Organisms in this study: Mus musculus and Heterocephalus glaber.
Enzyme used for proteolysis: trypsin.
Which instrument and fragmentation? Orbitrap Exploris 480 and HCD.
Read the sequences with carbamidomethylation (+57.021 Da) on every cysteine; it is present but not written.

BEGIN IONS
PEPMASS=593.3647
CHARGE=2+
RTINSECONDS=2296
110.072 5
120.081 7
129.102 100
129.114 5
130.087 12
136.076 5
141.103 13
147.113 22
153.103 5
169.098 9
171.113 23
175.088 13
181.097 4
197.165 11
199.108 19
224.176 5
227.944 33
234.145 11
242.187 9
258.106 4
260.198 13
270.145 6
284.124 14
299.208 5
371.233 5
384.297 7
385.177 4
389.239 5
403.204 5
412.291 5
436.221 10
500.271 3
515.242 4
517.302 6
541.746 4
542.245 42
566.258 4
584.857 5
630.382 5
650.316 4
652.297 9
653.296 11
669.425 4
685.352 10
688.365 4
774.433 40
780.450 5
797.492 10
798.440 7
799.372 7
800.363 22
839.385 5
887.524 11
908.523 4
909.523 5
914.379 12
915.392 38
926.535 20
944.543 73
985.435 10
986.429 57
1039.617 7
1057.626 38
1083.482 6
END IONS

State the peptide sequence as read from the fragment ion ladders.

Precursor m/z = 593.3647, charge = 2+, neutral mass = 1184.715 Da.

y ladder, starting at 19.018 for water plus a proton, read from the C-terminus:
y1 147.113: +128.095 = K
y2 260.198: +113.085 = L/I
y3 389.239: +129.041 = E
y4 517.302: +128.063 = Q
y5 630.382: +113.080 = L/I
y7 774.433: +144.051 = a mass that would fit G + S
y8 887.524: +113.091 = L/I
y9 944.543: +57.019 = G
y10 1057.626: +113.083 = L/I
What remains between the final y ion and the whole peptide (MH+)? 128.10 = K

b-ion series, N-terminus onward, starting at 1.007 (a proton):
b2 242.187: +241.180 = a mass that would fit K + L/I
b3 299.208: +57.021 = G
b4 412.291: +113.083 = L/I
b? 669.425: +257.134 = a mass that would fit A + W, or E + K, or R + T
b? 797.492: +128.067 = Q
b? 926.535: +129.043 = E
b? 1039.617: +113.082 = L/I
Subtracting water and the last b ion from MH+: 128.09 = K

Partial sequence: KLGL<144.051>LQELK. L = Leu or Ile.

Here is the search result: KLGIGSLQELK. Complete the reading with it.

- GS: calculated 144.053, observed 144.051
Peptide mass: 1184.713 Da (calculated).

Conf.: high, 99%
Assigned peaks: 129.102 (y1-H2O+) | 944.543 (y9+) | 774.433 (y7+) | 1057.626 (y10+) | 147.113 (y1+) | 926.535 (b9+) | 260.198 (y2+) | 130.087 (y1-NH3+) | 887.524 (y8+) | 797.492 (b8+) | 242.187 (b2+) | 384.297 (a4+) | 1039.617 (b10+) | 517.302 (y4+) | 412.291 (b4+) | 630.382 (y5+) | 780.450 (b8-NH3+) | 371.233 (y3-H2O+) | 224.176 (b2-H2O+) | 299.208 (b3+) | 584.857 (p-NH3++) | 389.239 (y3+) | 669.425 (b7+) | 908.523 (b9-H2O+) | 500.271 (y4-NH3+)